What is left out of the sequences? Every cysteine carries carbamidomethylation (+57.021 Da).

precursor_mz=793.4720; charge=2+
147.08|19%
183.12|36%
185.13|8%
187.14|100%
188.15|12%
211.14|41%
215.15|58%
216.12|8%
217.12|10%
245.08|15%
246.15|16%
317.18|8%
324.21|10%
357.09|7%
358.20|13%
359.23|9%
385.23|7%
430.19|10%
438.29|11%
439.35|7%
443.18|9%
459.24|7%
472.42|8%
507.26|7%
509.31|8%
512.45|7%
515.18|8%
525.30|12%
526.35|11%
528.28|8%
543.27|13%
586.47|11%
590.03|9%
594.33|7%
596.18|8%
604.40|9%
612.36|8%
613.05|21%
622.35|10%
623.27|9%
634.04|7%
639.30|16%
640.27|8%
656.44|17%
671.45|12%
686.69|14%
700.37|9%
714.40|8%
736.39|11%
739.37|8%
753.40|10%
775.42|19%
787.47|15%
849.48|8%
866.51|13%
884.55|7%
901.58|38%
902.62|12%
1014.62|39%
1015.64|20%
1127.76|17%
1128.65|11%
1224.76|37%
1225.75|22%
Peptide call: TIFPLINSNNLLVK (confidence 0.99)
Mods: none | Chemical formula: C74H124N18O20 | Monoisotopic mass: 1584.9239 Da | Precursor error: +3.5 ppm | Intensity explained: 51% | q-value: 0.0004 | Species: Trypanosoma brucei
Peak annotations:
y1: 147.08
a2: 187.14
b2: 215.15
y2: 246.15
y3: 359.23
y7-H2O 2+: 385.23
b4: 459.24
y4: 472.42
y5: 586.47
y11 2+: 613.05
y12 2+: 686.69
y6: 700.37
y7: 787.47
y8-NH3: 884.55
y8: 901.58
y8 13C: 902.62
y9: 1014.62
y9 13C: 1015.64
y10: 1127.76
y10 13C: 1128.65
y11: 1224.76
y11 13C: 1225.75

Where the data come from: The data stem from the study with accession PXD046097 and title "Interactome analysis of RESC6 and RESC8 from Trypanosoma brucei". Species: Trypanosoma brucei. Conditions of this sample: strain: procyclic form 29-13; material: mitochondrial extract; extract: streptavidin pulldown of biotinylated proteins; genotype: RESC8-TurboID, RESC14 RNAi. The digesting enzyme was trypsin. Acquisition details: instrument Orbitrap Fusion Lumos, fragmentation HCD. Low-resolution MS/MS; allow 0.5 m/z on fragment masses.